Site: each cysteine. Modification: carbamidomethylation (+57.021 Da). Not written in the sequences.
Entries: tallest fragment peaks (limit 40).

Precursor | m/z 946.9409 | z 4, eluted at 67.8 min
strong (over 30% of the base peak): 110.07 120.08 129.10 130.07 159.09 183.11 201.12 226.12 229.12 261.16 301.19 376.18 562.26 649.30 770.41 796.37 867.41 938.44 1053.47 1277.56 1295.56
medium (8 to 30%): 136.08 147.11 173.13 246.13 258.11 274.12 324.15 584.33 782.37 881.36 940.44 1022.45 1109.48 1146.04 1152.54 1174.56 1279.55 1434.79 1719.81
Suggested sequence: no reliable match

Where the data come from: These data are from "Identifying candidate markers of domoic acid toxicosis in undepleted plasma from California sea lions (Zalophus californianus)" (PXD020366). Biological source: Zalophus californianus. Sample conditions: material: plasma, undepleted. For digestion, trypsin was used. Tandem mass spectra were obtained on Orbitrap Fusion Lumos.